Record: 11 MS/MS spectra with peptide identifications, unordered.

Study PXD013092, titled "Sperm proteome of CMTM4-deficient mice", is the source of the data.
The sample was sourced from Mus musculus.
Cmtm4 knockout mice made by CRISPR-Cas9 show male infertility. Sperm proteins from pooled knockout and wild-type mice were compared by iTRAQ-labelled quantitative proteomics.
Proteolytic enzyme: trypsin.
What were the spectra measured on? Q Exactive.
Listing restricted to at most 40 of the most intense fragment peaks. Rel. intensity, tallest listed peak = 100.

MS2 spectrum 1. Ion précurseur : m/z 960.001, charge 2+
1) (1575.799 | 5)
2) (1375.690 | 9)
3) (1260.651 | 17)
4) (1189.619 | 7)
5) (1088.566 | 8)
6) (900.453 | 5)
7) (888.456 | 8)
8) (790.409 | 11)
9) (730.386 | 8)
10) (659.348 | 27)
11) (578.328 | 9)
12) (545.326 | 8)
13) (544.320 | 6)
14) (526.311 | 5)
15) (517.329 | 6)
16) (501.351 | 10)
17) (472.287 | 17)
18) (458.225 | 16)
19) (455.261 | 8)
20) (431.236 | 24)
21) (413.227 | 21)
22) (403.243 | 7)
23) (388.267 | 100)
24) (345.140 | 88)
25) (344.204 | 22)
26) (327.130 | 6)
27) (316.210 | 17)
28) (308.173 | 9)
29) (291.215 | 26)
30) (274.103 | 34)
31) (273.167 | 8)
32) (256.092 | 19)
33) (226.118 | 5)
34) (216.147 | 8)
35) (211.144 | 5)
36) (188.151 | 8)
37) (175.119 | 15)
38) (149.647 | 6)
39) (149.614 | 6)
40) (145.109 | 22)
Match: (itraq4)-AGASIDATSINNSTPLSR
Reliability: confident, 99%
Peak identities:
659.35 b6
431.24 b4
145.11 intact tag
344.20 b3
413.23 b4-H2O
1260.65 y12
316.21 a3
472.29 y4
175.12 y1
1375.69 y13
730.39 b7
888.46 y8
216.15 b1
455.26 y4-NH3
273.17 b2
1088.57 y10
188.15 a1
1189.62 y11
403.24 a4
544.32 b5
526.31 b5-H2O
900.45 b9-H2O
1575.80 y15

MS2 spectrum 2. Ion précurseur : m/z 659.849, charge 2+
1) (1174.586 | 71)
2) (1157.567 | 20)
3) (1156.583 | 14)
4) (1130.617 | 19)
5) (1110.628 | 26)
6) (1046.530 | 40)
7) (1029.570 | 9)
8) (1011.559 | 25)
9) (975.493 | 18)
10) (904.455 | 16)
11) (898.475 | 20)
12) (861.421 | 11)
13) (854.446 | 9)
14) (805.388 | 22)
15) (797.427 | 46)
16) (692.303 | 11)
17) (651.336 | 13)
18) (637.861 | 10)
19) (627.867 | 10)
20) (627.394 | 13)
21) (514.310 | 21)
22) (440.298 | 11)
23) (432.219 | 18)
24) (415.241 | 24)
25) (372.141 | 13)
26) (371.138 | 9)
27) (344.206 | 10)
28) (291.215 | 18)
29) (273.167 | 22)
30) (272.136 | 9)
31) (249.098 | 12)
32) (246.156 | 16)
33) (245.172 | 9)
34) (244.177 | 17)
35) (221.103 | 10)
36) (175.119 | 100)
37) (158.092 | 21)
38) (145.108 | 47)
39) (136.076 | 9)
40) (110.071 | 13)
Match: (itraq4)-QAAVLMEQER
Reliability: confident, 99%
Peak identities:
175.12 y1
145.11 intact tag
1046.53 y9
415.24 b3
273.17 b1
805.39 y6
158.09 y1-NH3
514.31 b4
432.22 y3
975.49 y8
904.46 y7
651.34 precursor-NH3^2
627.39 b5
692.30 y5
344.21 b2
245.17 a1

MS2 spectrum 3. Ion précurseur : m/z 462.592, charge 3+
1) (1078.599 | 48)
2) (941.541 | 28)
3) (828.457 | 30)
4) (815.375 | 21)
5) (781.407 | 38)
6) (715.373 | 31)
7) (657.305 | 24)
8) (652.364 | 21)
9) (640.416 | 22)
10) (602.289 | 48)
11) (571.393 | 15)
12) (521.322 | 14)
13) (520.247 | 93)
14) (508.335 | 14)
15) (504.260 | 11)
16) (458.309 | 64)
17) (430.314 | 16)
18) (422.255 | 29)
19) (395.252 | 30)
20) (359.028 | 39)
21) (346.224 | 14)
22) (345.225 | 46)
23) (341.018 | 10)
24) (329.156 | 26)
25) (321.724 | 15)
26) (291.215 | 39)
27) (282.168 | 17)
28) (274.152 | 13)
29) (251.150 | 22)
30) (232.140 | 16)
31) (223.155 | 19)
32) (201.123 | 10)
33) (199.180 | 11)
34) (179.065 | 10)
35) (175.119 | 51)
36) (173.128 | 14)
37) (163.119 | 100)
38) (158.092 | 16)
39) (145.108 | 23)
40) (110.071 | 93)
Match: (itraq4)-SILISAHGNSSR
Reliability: confident, 99%
Peak identities:
520.25 y5
110.07 immonium H
458.31 b3
175.12 y1
345.23 b2
329.16 y6^2
657.31 y6
145.11 intact tag
640.42 b5-H2O
815.38 y8
430.31 a3
232.14 b1
158.09 y1-NH3
571.39 b4
173.13 int(IS-CO)
201.12 int(IS)

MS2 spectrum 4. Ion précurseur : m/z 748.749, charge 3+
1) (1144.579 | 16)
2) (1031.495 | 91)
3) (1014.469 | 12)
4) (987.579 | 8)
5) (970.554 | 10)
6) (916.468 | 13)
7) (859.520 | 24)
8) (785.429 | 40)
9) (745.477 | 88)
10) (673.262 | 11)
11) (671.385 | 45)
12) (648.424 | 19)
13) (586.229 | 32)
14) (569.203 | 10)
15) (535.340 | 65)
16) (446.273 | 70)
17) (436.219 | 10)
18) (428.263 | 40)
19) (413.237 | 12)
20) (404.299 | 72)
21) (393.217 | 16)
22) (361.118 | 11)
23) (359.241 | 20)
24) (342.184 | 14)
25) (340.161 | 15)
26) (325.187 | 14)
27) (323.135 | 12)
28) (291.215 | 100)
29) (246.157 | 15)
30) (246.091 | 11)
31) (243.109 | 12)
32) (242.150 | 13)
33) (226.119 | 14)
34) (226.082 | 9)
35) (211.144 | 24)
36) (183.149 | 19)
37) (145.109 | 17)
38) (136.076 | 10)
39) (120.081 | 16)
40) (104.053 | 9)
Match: (itraq4)-TISPQNMDILQNPLMIK(itraq4)
Reliability: confident, 99%
Peak identities:
291.22 y1
1031.50 b8
745.48 y5
404.30 y2
446.27 b3
535.34 y3
671.39 b5
785.43 b6
428.26 b3-H2O
586.23 int(PQNMD)
859.52 y6
211.14 int(PL)
359.24 b2
648.42 y4
183.15 int(PL-CO)
145.11 intact tag
1144.58 b9
246.16 b1
340.16 int(PQN)
325.19 int(NPL)
226.12 int(PQ)
342.18 int(PLM)
916.47 b7
242.15 int(LQ)
1014.47 b8-NH3
243.11 int(QN)
361.12 int(NMD)
246.09 int(NM)
970.55 y7-NH3
104.05 immonium M
987.58 y7

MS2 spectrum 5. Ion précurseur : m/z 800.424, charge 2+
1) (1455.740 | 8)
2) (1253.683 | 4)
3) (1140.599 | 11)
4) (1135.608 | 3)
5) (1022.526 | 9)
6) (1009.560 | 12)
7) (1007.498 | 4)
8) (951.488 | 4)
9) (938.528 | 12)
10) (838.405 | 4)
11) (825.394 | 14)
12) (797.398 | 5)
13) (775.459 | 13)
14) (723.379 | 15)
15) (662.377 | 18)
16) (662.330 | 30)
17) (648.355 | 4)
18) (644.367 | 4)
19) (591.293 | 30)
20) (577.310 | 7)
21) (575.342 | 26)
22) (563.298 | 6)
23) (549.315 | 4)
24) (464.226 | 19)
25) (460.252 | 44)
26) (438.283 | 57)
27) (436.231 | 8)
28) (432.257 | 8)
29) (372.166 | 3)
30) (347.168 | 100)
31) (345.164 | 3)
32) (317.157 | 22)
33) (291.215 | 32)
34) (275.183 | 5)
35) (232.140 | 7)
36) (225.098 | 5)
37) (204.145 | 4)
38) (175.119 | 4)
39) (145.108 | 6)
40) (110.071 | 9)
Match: (itraq4)-SDIMAYLSHFK(itraq4)
Reliability: confident, 99%
Peak identities:
347.17 b2
438.28 y2
460.25 b3
291.22 y1
662.33 b5
591.29 b4
575.34 y3
662.38 y4
825.39 b6
775.46 y5
1009.56 y7
938.53 y6
1140.60 y8
110.07 immonium H
432.26 a3
232.14 b1
145.11 intact tag
563.30 a4
797.40 a6
225.10 int(SH)
204.15 a1
1007.50 b8-H2O
644.37 y4-H2O
1253.68 y9
372.17 int(SHF)

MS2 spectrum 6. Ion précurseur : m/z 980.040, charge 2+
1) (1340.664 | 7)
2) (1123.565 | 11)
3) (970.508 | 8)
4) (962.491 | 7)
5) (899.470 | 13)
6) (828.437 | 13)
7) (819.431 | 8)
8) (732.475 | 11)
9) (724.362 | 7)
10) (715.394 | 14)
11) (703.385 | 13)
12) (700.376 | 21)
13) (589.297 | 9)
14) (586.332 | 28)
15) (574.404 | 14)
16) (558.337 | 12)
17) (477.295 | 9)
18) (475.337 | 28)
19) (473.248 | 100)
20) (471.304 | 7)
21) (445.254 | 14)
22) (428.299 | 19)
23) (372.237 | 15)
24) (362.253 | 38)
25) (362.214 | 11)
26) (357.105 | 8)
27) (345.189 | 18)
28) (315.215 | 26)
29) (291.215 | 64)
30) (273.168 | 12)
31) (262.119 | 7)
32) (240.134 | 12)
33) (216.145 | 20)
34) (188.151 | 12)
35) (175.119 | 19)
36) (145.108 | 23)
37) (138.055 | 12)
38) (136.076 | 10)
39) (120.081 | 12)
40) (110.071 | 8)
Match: (itraq4)-AEQINQAAGEASAVLAK(itraq4)
Reliability: confident, 99%
Peak identities:
473.25 b3
291.22 y1
362.25 y2
475.34 y3
586.33 b4
145.11 intact tag
700.38 b5
216.15 b1
345.19 b2
574.40 y4
445.25 a3
828.44 b6
899.47 b7
558.34 a4
188.15 a1
732.48 y6
970.51 b8

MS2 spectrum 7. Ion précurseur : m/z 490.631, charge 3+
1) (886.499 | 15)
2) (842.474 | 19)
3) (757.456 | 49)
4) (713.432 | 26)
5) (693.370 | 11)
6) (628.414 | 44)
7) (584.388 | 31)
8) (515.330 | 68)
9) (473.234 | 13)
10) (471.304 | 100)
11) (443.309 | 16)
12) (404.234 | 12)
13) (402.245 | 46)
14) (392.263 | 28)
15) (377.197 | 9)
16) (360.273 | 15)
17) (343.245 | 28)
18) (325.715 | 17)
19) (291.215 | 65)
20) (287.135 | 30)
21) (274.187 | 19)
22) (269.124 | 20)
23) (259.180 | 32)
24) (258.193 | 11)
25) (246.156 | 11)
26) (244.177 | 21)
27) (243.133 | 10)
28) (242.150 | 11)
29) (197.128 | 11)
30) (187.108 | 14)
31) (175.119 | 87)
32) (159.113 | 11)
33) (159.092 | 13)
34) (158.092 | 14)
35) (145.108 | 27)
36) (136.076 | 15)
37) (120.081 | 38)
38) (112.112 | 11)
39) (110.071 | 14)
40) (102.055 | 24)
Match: (itraq4)-VVQLEELLQVR
Reliability: confident, 99%
Peak identities:
471.30 b3
175.12 y1
515.33 y4
757.46 y6
402.25 y3
628.41 y5
584.39 b4
343.25 b2
145.11 intact tag
713.43 b5
102.06 immonium E
244.18 b1
274.19 y2
842.47 b6
443.31 a3
886.50 y7
158.09 y1-NH3
242.15 int(QL)
243.13 int(LE)

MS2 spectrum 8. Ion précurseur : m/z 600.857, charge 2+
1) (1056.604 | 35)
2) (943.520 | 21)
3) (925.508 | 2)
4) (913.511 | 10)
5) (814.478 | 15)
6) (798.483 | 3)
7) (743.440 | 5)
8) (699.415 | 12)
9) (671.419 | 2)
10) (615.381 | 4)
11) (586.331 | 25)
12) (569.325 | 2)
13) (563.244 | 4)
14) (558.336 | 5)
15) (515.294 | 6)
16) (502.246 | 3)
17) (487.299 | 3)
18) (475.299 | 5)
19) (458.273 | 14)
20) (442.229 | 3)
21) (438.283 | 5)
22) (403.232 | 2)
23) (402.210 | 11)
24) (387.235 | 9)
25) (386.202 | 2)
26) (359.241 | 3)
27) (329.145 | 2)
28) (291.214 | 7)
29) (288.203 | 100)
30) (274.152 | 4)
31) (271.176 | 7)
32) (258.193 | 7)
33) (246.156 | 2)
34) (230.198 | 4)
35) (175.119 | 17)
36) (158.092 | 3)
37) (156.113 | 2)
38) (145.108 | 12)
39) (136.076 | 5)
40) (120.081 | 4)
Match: (itraq4)-LEAQLVDLR
Reliability: confident, 99%
Peak identities:
288.20 y2
586.33 b4
943.52 y8
175.12 y1
814.48 y7
458.27 b3
699.42 b5
145.11 intact tag
913.51 b7
387.24 b2
271.18 y2-NH3
258.19 b1
743.44 y6
558.34 a4
230.20 a1
615.38 y5
158.09 y1-NH3
359.24 a2
442.23 int(EAQL)
798.48 b6
925.51 y8-H2O
386.20 y3-NH3
403.23 y3
329.15 int(EAQ)
671.42 a5

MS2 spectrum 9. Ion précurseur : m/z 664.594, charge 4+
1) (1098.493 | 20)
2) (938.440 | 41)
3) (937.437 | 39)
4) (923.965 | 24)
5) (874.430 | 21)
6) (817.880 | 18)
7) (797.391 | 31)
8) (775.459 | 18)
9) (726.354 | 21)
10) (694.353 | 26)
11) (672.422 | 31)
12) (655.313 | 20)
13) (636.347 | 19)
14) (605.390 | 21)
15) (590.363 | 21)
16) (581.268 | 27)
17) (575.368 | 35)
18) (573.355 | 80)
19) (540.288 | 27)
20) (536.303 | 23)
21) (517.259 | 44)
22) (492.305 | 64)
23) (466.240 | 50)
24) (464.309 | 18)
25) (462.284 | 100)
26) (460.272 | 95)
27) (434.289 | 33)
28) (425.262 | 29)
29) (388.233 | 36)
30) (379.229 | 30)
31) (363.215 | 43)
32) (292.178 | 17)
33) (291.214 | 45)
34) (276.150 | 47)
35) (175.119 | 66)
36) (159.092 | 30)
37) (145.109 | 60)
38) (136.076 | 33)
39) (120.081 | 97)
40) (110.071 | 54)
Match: (itraq4)-MALLVQELLHHQWDAADDIHR
Reliability: confident, 99%
Peak identities:
460.27 b3
573.36 b4
175.12 y1
145.11 intact tag
110.07 immonium H
276.15 b1
672.42 b5
797.39 y7
159.09 immonium W
425.26 y3
540.29 y4
726.35 y6
655.31 y5
1098.49 y9

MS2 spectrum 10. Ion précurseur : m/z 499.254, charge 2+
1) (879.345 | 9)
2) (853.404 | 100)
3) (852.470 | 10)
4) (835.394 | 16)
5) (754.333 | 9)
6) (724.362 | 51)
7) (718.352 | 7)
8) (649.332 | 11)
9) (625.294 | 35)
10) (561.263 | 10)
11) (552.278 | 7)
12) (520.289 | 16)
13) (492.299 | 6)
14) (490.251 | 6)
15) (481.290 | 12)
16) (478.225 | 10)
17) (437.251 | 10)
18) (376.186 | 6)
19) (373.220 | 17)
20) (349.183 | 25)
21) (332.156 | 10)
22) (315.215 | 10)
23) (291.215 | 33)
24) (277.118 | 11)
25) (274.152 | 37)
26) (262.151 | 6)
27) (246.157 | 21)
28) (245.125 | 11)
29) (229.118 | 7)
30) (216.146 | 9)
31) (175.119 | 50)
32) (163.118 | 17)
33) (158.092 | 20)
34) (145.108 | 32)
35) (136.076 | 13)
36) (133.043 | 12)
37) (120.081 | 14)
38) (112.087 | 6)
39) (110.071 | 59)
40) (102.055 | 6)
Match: (itraq4)-EVFESSR
Reliability: confident, 99%
Peak identities:
724.36 y6
175.12 y1
274.15 b1
625.29 y5
145.11 intact tag
349.18 y3
246.16 a1
158.09 y1-NH3
373.22 b2
520.29 b3
120.08 immonium F
277.12 int(FE)
649.33 b4
245.13 y2-NH3
332.16 y3-NH3
478.23 y4
718.35 b5-H2O
492.30 a3
490.25 precursor-H2O^2
112.09 immonium R-NH3
262.15 y2
102.06 immonium E
376.19 int(VFE)

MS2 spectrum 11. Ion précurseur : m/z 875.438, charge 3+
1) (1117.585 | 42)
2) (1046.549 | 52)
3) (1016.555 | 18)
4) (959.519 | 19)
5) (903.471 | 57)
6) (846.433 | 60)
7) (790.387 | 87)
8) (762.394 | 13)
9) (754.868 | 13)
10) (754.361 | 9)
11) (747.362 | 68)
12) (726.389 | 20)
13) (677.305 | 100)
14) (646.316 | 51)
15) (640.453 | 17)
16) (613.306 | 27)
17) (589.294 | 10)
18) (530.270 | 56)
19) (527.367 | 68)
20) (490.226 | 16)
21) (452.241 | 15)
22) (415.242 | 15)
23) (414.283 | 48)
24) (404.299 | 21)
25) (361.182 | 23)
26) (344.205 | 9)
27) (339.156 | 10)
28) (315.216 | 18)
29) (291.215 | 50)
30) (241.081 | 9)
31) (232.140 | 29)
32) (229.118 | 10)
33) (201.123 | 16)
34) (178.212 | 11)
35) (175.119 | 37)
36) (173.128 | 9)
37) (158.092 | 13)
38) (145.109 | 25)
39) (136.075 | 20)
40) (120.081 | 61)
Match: (itraq4)-QAADM(ox)ILLDDNFASIVTGVEEGR
Reliability: confident, 99%
Peak identities:
677.31 b5
790.39 b6
747.36 y7
120.08 immonium F
846.43 y8
903.47 b7
530.27 b4
1046.55 y10
646.32 y6
1117.59 y11
175.12 y1
232.14 y2
613.31 b5-CH4SO
145.11 intact tag
361.18 y3
726.39 b6-CH4SO
959.52 y9
1016.56 b8
201.12 int(SI)
490.23 y4
415.24 b3
158.09 y1-NH3
762.39 a6
589.29 y5
229.12 int(LD)
173.13 int(SI-CO)
344.21 b2